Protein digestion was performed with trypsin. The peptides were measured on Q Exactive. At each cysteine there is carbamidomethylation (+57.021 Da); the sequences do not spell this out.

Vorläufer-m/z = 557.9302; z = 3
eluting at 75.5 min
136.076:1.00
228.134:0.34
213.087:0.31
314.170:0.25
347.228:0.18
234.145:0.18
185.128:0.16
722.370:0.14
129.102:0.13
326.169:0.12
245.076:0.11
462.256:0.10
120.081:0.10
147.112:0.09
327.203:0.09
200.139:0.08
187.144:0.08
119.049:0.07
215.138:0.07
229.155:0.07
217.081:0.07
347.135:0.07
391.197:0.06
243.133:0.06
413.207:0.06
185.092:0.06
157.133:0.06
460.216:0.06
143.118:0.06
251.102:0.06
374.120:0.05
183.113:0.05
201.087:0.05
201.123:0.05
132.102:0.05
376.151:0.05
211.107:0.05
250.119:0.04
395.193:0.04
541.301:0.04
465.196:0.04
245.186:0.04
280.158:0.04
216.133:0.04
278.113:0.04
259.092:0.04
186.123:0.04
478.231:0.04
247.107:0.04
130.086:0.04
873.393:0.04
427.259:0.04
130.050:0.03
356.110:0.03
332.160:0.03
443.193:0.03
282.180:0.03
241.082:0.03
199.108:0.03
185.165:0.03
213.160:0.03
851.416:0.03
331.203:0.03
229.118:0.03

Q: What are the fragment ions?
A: 147.112 is y(1) +K, 234.145 is y(2) +S, 347.228 is y(3) +L, 462.256 is y(4) +D, 280.158 is y(5)++ +P, 722.370 is y(6) +Y, 851.416 is y(7) +E, 228.134 is b(2) +LN, 391.197 is b(3) +Y, 478.231 is b(4) +S, 129.102 is y(1)-H2O, 130.086 is y(1)-NH3, 216.133 is y(2)-H2O, 541.301 is y(5)-H2O, 211.107 is b(2)-NH3, 460.216 is b(4)-H2O, 200.139 is a(2), 183.113 is internal-LS-H2O, 185.092 is internal-PD-CO, 201.123 is internal-LS, 213.087 is internal-PD, 217.081 is internal-DE-CO, 229.118 is internal-DL, 241.082 is internal-EE-H2O, 245.076 is internal-DE, 250.119 is internal-NY-CO, 251.102 is internal-YS, 259.092 is internal-EE, 278.113 is internal-NY, 326.169 is internal-PDL, 356.110 is internal-DEE-H2O, 374.120 is internal-DEE, 376.151 is internal-YPD, 465.196 is internal-YSVD, 136.076 is imm(Y)

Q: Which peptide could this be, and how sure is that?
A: {"LNYSVDEEYPDLSK": "secure"}

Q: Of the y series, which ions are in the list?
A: y1, y2, y3, y4, y5, y6 and y7.